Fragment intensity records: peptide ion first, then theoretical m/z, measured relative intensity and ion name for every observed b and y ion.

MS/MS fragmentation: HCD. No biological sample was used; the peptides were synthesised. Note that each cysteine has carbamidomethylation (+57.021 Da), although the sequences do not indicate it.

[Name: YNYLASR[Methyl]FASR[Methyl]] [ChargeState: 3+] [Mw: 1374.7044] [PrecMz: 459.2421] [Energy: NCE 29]
Mass	rel_int %	annotation
189.135	4	y1+
278.114	18	b2+
347.204	1	y3+
376.214	7	y6++
411.733	53	y7++
441.177	2	b3+
468.275	40	y8++
494.272	3	y4+
549.806	100	y9++
606.828	66	y10++

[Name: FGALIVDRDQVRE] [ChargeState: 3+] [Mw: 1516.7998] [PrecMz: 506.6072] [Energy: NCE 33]
Mass	rel_int %	annotation
148.060	7	y1+
205.097	27	b2+
276.134	14	b3+
389.218	2	b4+
401.712	14	y6++
459.225	2	y7++
508.760	25	y8++
531.289	6	y4+
565.302	47	y9++
621.844	41	y10++
646.315	2	y5+
657.362	42	y11++
685.873	100	y12++

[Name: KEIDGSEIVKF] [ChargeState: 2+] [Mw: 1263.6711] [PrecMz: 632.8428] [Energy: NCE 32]
Mass	rel_int %	annotation
166.086	14	y1+
258.145	10	b2+
294.181	100	y2+
371.229	17	b3+
393.250	17	y3+
486.256	26	b4+
506.334	5	y4+
543.277	5	b5+
630.309	7	b6+
759.352	57	b7+
779.430	19	y7+
872.436	76	b8+
894.457	19	y8+
971.504	88	b9+
1007.541	31	y9+
1099.599	2	b10+
1136.583	19	y10+

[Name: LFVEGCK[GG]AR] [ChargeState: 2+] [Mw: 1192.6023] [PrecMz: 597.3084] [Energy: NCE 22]
Mass	rel_int %	annotation
175.119	10	y1+
246.156	7	y2+
261.160	85	b2+
360.228	27	b3+
417.698	5	y6++
467.232	78	y7++
488.294	5	y3+
489.271	11	b4+
540.766	31	y8++
648.325	13	y4+
705.346	66	y5+
834.389	86	y6+
933.457	100	y7+
948.461	3	b7+
1019.498	6	b8+
1080.526	7	y8+

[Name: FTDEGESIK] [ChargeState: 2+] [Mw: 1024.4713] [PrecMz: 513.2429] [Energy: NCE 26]
Mass	rel_int %	annotation
147.113	4	y1+
249.123	30	b2+
260.197	1	y2+
347.229	4	y3+
364.150	4	b3+
439.709	5	y8++
493.193	2	b4+
533.293	13	y5+
662.336	14	y6+
777.362	100	y7+
878.410	45	y8+

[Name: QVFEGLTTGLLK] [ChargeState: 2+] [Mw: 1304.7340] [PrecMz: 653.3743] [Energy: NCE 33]
Mass	rel_int %	annotation
147.113	30	y1+
228.134	64	b2+
260.197	32	y2+
373.281	8	y3+
375.203	13	b3+
430.302	29	y4+
504.245	2	b4+
531.350	30	y5+
539.811	3	y10++
632.398	59	y6+
745.482	16	y7+
802.503	100	y8+
931.546	47	y9+
1078.614	97	y10+
1177.683	6	y11+

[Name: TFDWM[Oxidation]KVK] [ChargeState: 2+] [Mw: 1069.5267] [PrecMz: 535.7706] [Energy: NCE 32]
Mass	rel_int %	annotation
147.113	27	y1+
246.181	10	y2+
249.123	42	b2+
354.199	6	y5++
364.150	23	b3+
374.276	14	y3+
411.713	18	y6++
485.247	40	y7++
521.312	16	y4+
550.230	3	b4+
697.265	3	b5+
707.391	35	y5+
822.418	100	y6+
825.360	2	b6+
924.428	6	b7+
969.486	8	y7+

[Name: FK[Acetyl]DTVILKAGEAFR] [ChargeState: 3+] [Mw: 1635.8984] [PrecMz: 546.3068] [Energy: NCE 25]
Mass	rel_int %	annotation
318.181	21	b2+
389.714	10	y7++
393.224	3	y3+
433.208	5	b3+
446.256	7	y8++
502.798	7	y9++
522.267	2	y4+
529.816	7	b9++
552.332	5	y10++
579.289	18	y5+
602.856	13	y11++
633.324	6	b5+
650.326	28	y6+
660.370	100	y12++
745.422	32	y13++
746.408	10	b6+
778.421	12	y7+
859.492	5	b7+
891.505	5	y8+
1004.589	1	y9+

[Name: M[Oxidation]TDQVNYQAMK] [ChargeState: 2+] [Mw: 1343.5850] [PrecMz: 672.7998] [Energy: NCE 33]
Mass	rel_int %	annotation
147.113	58	y1+
249.090	61	b2+
278.153	28	y2+
349.190	54	y3+
364.117	20	b3+
477.249	24	y4+
492.176	19	b4+
591.244	10	b5+
640.312	39	y5+
705.287	6	b6+
754.355	100	y6+
853.424	60	y7+
981.482	28	y8+
1096.509	63	y9+
1197.557	19	y10+

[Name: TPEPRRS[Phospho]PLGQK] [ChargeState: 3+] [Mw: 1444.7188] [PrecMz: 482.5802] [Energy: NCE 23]
Mass	rel_int %	annotation
147.113	9	y1+
199.108	11	b2+
271.668	3	y5++
328.150	12	b3+
332.193	5	y3+
369.206	2	b6++
452.705	81	b7++
542.330	100	y5+
557.774	8	b9++
559.795	52	y9++
586.285	5	b10++
624.316	36	y10++
650.314	42	b11++
672.843	47	y11++

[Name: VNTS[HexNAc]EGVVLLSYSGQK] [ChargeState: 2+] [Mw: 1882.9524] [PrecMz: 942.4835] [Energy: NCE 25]
Mass	rel_int %	annotation
147.113	5	y1+
214.119	21	b2+
315.166	19	b3+
332.193	11	y3+
419.225	19	y4+
582.288	22	y5+
669.320	100	y6+
782.404	58	y7+
895.488	73	y8+
994.557	90	y9+
1093.625	12	y10+
1150.647	55	y11+
1279.689	18	y12+

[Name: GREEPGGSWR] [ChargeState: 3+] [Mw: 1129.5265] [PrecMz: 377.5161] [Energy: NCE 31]
Mass	rel_int %	annotation
175.119	23	y1+
214.130	14	b2+
224.619	6	y3++
236.611	2	b4++
253.130	11	y4++
281.640	2	y5++
285.138	5	b5++
313.648	4	b6++
330.167	10	y6++
342.159	2	b7++
343.172	21	b3+
361.198	27	y2+
448.230	21	y3+
472.215	83	b4+
505.252	53	y4+
562.273	100	y5+
626.289	5	b6+
659.326	12	y6+
683.311	3	b7+